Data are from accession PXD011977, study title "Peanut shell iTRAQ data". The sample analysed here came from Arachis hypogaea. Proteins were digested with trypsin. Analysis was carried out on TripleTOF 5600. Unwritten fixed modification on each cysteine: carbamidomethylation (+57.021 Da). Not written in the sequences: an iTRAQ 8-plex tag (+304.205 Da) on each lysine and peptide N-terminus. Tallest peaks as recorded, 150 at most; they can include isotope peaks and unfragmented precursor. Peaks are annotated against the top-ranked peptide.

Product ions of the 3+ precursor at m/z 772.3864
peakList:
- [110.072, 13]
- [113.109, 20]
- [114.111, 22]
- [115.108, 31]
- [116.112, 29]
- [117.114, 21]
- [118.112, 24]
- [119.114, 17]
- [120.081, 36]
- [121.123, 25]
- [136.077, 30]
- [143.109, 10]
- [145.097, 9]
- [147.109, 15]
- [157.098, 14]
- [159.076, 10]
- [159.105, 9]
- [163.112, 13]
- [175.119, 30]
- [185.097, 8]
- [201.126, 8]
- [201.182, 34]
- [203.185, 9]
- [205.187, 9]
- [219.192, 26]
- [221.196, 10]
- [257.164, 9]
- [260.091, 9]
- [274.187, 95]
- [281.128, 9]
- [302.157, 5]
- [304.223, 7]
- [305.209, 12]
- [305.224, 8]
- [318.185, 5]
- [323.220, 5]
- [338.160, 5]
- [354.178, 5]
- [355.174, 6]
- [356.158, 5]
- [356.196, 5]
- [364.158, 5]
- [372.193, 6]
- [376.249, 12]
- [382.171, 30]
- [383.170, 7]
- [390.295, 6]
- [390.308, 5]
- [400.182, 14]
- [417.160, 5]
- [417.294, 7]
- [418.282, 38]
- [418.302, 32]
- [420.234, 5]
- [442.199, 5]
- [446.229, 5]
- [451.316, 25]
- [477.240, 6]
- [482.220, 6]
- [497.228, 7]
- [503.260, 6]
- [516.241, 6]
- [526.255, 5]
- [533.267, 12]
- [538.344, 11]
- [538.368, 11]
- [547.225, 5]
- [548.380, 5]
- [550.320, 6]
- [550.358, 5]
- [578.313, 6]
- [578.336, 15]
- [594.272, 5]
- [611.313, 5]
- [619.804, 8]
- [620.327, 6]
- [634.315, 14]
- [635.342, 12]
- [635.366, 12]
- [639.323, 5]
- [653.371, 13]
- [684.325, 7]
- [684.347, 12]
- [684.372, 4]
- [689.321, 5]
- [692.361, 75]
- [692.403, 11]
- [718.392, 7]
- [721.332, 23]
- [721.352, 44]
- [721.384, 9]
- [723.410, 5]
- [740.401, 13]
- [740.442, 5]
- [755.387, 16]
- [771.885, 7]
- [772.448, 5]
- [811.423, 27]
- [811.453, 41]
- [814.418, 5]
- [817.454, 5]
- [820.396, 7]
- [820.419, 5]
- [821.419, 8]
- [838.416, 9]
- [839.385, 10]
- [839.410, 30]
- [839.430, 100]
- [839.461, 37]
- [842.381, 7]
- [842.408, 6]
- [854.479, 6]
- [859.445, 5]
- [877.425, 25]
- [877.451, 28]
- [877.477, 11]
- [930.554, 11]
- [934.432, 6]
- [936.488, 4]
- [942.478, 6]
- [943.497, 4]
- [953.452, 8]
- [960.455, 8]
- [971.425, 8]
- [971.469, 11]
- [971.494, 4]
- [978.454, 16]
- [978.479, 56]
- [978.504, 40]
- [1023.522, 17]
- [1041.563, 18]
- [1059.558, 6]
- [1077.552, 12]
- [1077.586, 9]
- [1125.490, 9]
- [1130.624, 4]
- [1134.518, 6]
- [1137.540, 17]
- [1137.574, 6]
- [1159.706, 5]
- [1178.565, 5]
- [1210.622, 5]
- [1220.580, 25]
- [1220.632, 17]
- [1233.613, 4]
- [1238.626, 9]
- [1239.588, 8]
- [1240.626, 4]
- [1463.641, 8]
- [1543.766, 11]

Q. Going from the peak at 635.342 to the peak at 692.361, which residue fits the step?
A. The residue mass of glycine (G) is 57.021, which matches the gap of 57.019.

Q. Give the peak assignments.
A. 175.119: y1, 274.187: y2, 446.229: y4, 533.267: y5, 634.315: y6, 721.352: y7, 820.419: y8, 877.425: y9, 978.479: y10, 1077.552: y11, 418.302: b1, 578.336: b2, 635.342: b3, 692.361: b4, 839.430: b5, 936.488: b6, 1023.522: b7, 1137.574: b8, 1238.626: b9, 257.164: y2-NH3, 372.193: y3-NH3, 516.241: y5-NH3, 960.455: y10-H2O, 1059.558: y11-H2O, 821.419: b5-H2O, 1220.580: b9-H2O, 390.295: a1, 1210.622: a9, 400.182: int(PSNT), 113.109: tag reporter, 114.111: tag reporter, 115.108: tag reporter, 116.112: tag reporter, 117.114: tag reporter, 118.112: tag reporter, 119.114: tag reporter

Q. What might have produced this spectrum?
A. LCGGFPSNTVTGVSTSGDVR
Certainty: 99%